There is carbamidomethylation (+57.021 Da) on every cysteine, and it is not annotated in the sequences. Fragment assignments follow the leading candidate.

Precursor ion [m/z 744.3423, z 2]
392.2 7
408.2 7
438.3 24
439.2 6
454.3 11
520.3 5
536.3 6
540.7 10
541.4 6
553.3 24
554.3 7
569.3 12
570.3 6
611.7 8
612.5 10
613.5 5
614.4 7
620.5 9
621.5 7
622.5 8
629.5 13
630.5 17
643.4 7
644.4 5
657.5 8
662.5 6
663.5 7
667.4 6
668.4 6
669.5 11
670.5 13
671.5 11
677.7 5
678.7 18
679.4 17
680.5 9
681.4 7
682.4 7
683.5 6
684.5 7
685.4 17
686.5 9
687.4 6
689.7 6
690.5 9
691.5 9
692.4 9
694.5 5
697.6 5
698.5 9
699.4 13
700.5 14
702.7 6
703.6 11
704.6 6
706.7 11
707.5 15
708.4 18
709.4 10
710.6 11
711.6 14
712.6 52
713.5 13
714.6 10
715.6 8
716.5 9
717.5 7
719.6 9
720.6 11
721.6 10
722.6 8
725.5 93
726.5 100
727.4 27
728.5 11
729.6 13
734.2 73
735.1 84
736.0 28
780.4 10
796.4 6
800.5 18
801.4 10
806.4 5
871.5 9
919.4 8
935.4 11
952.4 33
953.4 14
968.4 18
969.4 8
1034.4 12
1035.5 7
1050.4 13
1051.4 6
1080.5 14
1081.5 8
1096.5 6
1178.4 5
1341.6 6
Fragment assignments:
  408.2 b3+
  438.3 y4+
  439.2 y4+ isotope
  553.3 y5+
  554.3 y5+ isotope
  622.5 y11++
  708.4 b6+
  709.4 b6+ isotope
  735.1 precursor-H2O++
  780.4 y7+
  935.4 b8+
  952.4 y9+
  953.4 y9+ isotope
  1050.4 b9+
  1051.4 b9+ isotope
  1080.5 y10+
  1081.5 y10+ isotope
  1178.4 b11+
  1341.6 b12+
Proposed peptide: M(ox)PYKGDNIN(deam)GAYK
Conf.: 70%
Alternative assignments: MP(ox)YKGDNIN(deam)GAYK, 25%
Neutral mass: 1486.670 Da

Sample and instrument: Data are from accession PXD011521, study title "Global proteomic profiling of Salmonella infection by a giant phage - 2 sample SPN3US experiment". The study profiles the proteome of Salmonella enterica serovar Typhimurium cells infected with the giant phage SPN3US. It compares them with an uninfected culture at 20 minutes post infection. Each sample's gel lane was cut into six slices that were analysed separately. Protein digestion was performed with trypsin. Spectrometer: LTQ Orbitrap Velos. The fragment scans are low resolution (about ±0.5 m/z).